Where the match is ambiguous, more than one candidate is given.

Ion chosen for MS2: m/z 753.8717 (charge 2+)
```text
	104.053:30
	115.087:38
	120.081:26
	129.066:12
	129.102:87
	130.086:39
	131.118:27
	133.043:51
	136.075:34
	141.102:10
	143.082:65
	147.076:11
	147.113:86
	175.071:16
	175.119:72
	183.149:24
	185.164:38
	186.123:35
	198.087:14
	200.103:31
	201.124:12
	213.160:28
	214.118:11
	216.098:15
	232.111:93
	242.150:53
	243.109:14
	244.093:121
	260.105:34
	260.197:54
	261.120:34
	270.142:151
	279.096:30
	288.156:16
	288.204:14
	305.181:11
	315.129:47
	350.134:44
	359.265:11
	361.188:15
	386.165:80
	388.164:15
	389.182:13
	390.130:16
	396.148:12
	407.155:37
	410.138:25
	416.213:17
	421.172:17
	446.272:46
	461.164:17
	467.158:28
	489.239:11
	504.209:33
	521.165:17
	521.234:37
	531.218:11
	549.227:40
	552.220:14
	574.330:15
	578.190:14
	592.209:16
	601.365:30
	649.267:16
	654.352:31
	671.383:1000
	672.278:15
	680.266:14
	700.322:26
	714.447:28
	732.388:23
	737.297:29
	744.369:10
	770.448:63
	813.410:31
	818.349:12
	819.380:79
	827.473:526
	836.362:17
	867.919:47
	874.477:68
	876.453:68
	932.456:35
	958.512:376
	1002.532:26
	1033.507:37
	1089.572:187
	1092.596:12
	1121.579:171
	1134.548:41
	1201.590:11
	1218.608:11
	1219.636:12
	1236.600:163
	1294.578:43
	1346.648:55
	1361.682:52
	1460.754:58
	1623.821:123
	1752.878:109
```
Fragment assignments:
175.119,y1 +R
288.204,y2 +I
446.272,y4 +GT
574.330,y5 +Q
671.383,y6 +P
770.448,y7 +V
827.473,y8 +G
958.512,y9 +M
1121.579,y10 +Y
1236.600,y11 +D
143.082,b2 +AA
386.165,b4 +QD
549.227,b5 +Y
680.266,b6 +M
737.297,b7 +G
836.362,b8 +V
654.352,y6-17
1218.608,y11-18
1346.648,y12-18
531.218,b5-18
818.349,b8-18
115.087,a2
521.234,a5
200.103,internal AQ
216.098,internal QD-28
244.093,internal QD
279.096,internal DY
315.129,internal AQD
407.155,internal QDY
410.138,internal DYM
467.158,internal DYMG
104.053,immonium M
136.075,immonium Y
Candidate: AAQDYMGVPQGTIR
Posterior probability: 99%
Other candidates: n/a
Modified residues: none
Elemental formula: C64H103N19O21S
Monoisotopic mass: 1505.7297 Da
Precursor error: -0.5 ppm
Backbone bonds with an ion: 11 of 13
Protein: Malate synthase (NEMVEDRAFT_v1g160432, A7RM90)
Residues: 226-239
Observed mass: 1505.729 Da
Order taken from the database: G11-T12

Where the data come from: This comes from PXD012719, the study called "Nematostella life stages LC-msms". Species of origin: Nematostella vectensis. The proteins were cleaved with trypsin. Acquired on Q Exactive. Note that fragments of known charge are reported as if singly charged.